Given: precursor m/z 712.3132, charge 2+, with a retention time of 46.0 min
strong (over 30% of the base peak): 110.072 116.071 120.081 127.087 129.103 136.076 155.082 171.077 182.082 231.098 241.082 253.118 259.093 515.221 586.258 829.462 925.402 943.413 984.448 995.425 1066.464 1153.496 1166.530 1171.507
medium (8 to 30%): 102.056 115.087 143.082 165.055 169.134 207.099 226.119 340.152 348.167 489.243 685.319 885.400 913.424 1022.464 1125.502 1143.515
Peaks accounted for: 182.082: y1 +Y | 253.118: y2 +A | 995.425: y9 | 1066.464: y10 +A | 259.093: b2 +EE | 943.413: b9 | 1171.507: b11 +PM | 586.258: b11 2+ | 241.082: b2-H2O | 340.152: b3-H2O | 925.402: b9-H2O | 1022.464: b10-H2O | 1153.496: b11-H2O | 102.056: a1 | 231.098: a2 | 1143.515: a11 | 136.076: imm Y
Ranking:
  EEVAGGREDPMAY [high]
Elemental formula: C59H90N16O23S | Error: +2.3 ppm | Matched intensity: 53% | Bond coverage: 6 of 12 | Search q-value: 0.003 | Protein match: Ameloblastin (AMBN, Q9NP70) | Protein positions: 263-275 | Taxon: Homo sapiens | Neutral mass: 1422.612 Da

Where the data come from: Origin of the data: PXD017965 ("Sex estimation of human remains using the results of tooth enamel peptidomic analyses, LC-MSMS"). Species of origin: Homo sapiens. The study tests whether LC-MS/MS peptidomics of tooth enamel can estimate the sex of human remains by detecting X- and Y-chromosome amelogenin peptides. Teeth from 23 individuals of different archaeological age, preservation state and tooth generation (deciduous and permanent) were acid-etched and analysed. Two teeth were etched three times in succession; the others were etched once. Recorded for this sample: material: tooth enamel (archaeological remains). The experiment did not involve protease digestion of the sample. Analysis was carried out on Q Exactive.